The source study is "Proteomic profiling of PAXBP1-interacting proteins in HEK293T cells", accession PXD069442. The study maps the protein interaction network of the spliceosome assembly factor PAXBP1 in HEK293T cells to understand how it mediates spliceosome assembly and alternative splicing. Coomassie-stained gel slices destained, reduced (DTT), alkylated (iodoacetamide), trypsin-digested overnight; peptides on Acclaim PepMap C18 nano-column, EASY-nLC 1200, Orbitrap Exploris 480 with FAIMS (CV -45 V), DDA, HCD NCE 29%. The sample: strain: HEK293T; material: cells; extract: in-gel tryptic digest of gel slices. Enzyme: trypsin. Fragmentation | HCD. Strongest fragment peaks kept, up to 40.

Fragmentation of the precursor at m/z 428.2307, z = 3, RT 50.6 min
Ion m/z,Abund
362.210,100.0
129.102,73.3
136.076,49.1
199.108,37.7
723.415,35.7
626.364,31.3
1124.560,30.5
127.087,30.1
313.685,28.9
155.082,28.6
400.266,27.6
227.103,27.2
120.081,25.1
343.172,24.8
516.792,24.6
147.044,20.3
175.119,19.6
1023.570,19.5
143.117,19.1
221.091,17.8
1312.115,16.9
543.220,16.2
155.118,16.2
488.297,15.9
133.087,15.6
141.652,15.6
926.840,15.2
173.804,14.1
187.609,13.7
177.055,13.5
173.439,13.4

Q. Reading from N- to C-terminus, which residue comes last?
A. Arginine (R).

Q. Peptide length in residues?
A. The peptide has 11 residues.

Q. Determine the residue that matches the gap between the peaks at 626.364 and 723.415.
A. It works out to 97.051, which fits proline (P) (residue mass 97.053).

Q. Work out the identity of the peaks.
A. 136.08 imm. Y; 175.12 y1; 221.09 b2; 313.69 y5(2+); 362.21 y6(2+); 400.27 y3; 626.36 y5; 723.42 y6

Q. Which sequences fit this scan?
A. YGIPEPPEPKR, probability 99%

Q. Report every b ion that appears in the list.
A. b2.